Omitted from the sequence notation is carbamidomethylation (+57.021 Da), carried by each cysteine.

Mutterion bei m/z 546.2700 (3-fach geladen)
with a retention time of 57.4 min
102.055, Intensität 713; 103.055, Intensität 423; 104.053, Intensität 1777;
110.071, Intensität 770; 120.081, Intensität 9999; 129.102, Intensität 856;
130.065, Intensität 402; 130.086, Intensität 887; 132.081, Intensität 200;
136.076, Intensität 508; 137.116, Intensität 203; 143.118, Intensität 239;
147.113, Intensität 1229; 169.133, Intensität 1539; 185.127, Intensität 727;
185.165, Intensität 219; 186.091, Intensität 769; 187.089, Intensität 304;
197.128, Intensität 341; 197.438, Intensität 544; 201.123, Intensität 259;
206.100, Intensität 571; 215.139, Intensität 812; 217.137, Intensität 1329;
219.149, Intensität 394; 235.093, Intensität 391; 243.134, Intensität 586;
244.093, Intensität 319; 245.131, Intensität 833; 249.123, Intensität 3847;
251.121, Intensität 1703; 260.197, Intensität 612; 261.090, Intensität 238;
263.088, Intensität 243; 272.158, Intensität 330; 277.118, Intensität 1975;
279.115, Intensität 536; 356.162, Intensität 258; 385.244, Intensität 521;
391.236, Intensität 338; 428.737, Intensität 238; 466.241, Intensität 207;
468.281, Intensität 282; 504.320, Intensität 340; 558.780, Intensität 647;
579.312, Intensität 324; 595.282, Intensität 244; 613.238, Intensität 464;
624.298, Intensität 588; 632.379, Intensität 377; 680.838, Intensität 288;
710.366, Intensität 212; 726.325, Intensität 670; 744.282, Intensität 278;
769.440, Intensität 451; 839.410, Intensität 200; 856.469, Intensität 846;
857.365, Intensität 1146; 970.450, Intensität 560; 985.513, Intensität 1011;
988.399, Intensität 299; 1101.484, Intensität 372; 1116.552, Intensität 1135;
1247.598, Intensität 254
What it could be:
  FELMMESHQLMIK - 99%
Modifications: none
Elemental formula: C72H117N17O20S3
Error: +3.6 ppm
Explained intensity: 67%
Backbone bonds with an ion: 11 of 12
From protein: Cytoplasmic dynein 2 heavy chain 1 (DYNC2H1, Q8NCM8)
Location: 1018-1030
Protein's organism: Homo sapiens
Fragment assignments:
102.055 imm(E)
104.053 imm(M)
110.071 imm(H)
120.081 imm(F)
129.102 y1-H2O
130.086 y1-NH3
147.113 y1
215.139 internal-EL-CO
217.137 internal-LM-CO
235.093 internal-MM-CO
243.134 internal-EL
245.131 internal-LM
249.123 a2
260.197 y2
261.090 internal-ME
263.088 internal-MM
277.118 b2
391.236 y3
428.737 y7++
466.241 internal-SHQL
504.320 y4
558.780 y9++
624.298 y10++
632.379 y5
680.838 y11++
769.440 y6
856.469 y7
985.513 y8
1116.552 y9
1247.598 y10

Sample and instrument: Species of origin: Homo sapiens. The sample: strain: HEK293; material: cells; extract: total proteome; method: SILAC labelling; fraction: 02. Protease for the digest: trypsin. Peptides were fragmented with HCD.